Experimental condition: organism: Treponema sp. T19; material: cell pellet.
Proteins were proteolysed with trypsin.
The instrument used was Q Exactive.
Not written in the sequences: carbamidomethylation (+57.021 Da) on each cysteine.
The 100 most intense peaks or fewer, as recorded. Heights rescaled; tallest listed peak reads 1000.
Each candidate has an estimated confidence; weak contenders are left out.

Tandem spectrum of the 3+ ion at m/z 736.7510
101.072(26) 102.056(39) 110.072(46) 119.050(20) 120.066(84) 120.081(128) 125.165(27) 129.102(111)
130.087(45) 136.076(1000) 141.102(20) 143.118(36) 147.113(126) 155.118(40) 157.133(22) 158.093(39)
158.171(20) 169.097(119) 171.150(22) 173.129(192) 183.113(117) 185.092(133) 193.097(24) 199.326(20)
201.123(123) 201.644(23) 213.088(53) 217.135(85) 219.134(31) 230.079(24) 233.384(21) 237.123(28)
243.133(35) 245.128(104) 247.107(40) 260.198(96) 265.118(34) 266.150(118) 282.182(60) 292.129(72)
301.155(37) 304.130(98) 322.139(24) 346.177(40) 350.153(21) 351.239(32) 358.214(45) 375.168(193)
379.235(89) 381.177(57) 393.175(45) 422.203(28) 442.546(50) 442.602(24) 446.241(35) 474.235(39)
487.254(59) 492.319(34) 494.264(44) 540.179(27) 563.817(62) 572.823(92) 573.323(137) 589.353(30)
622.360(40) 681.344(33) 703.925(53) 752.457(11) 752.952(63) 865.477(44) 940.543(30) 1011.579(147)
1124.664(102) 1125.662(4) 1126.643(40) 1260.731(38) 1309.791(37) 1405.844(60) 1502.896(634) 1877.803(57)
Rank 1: AGYTVVDPPAIIATHLTEVIK
Assignment confidence: near certain
Modifications: none
Mass error: +5.0 ppm
Source protein: Flagellar biosynthesis protein FlhA (flhA, A0AA87TEL3)
Protein positions: 477-497
Precursor neutral mass: 2207.231 Da
Ions assigned: a2 at 101.07; immonium E at 102.06; immonium H at 110.07; y1-18 at 129.10; y1-17 at 130.09; immonium Y at 136.08; internal-PA-28 at 141.10; y1 at 147.11; internal-PA at 169.10; internal-TV-28 at 173.13; internal-TV-18 at 183.11; internal-DP-28 at 185.09; internal-TV at 201.12; internal-DP at 213.09; internal-YT-28 at 237.12; internal-YT-18 at 247.11; y2 at 260.20; internal-YT at 265.12; internal-PPA at 266.15; internal-PAI at 282.18; b3 at 292.13; internal-GYT-18 at 304.13; internal-GYT at 322.14; b4-18 at 375.17; internal-PPAI at 379.24; internal-DPPA at 381.18; b4 at 393.18; b5-18 at 474.24; internal-PPAII at 492.32; y5 at 589.35; y8 at 940.54; y9 at 1011.58; y10 at 1124.66; y10 isotope at 1125.66; y13 at 1405.84; y14 at 1502.90